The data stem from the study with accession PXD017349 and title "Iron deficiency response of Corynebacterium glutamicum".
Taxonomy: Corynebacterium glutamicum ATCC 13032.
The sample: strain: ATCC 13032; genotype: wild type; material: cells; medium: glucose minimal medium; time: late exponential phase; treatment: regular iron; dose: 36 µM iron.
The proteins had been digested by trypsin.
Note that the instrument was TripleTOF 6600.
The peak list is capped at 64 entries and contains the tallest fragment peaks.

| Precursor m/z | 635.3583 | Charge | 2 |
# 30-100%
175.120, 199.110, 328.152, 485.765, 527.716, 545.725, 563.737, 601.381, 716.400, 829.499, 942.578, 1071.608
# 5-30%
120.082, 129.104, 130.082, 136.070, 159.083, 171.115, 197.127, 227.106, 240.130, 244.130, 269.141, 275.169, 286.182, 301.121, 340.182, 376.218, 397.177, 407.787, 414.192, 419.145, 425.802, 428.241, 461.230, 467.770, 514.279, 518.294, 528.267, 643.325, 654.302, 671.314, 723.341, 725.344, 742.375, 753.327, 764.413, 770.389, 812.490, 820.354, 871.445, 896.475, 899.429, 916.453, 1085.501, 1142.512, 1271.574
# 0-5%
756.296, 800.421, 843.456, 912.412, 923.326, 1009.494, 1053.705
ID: TPELLDANIKR (0.99)
Modified residues: none | Mass error: -5.4 ppm | Matched intensity: 33% | Bonds covered: 6 of 10 | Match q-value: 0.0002 | Source protein: Methionine synthase II (Cobalamin-independent) (Cgl2129, Q8NNQ9) | Taxon: Corynebacterium glutamicum | Precursor neutral mass: 1268.702 Da | Order not shown by the fragments: T1-P2, A7-K10
Fragment ions: 171.115: a2+ | 175.120: y1+ | 199.110: b2+ | 286.182: y2-NH3+ | 328.152: b3+ | 601.381: y5+ | 716.400: y6+ | 829.499: y7+ | 942.578: y8+ | 1071.608: y9+
Another precursor seems to contribute: AGEREQVEKDFVAATGAK, 3+, precursor 635.99. Ions: 376.218: y4+ | 518.294: y6+ | 671.314: b6+ | 899.429: b8+